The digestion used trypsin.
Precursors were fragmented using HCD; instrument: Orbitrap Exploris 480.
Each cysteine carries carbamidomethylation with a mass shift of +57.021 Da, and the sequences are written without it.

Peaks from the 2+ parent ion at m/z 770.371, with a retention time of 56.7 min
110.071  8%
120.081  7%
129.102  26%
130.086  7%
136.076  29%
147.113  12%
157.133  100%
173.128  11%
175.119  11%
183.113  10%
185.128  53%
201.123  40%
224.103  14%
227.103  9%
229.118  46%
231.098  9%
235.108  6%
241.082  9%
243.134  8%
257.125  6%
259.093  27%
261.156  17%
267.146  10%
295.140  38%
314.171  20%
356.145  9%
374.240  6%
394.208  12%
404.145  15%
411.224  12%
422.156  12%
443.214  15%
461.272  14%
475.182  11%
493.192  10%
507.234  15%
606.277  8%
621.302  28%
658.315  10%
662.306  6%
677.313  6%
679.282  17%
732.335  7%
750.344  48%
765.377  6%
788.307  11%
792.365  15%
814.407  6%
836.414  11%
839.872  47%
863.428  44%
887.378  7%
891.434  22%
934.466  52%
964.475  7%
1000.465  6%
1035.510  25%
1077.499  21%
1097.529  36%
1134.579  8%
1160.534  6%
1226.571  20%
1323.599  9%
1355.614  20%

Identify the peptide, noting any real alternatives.
AIEEYAIECSLNK [secure, 99%]

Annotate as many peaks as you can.
a2 (157.133), b2 (185.128), y8 (934.466), y6 (750.344), y7 (863.428), int SL (201.123), y9 (1097.529), imm Y (136.076), y5 (621.302), int EE (259.093), y1-H2O (129.102), y10 (1226.571), b3 (314.171), y11 (1355.614), y2 (261.156), b4 (443.214), int EEY-H2O (404.145), y4 (461.272), int EEY (422.156), y1 (147.113), int SL-CO (173.128), int SL-H2O (183.113), int EEYA (493.192), int EE-H2O (241.082), int EE-CO (231.098), int IE (243.134), b5 (606.277), y1-NH3 (130.086), y6-H2O (732.335), b6 (677.313), int YA (235.108), y3 (374.240)

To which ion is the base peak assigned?
m/z 157.133 is assigned as a2, that is, the first 2 residues (AI), charge 1+, minus CO.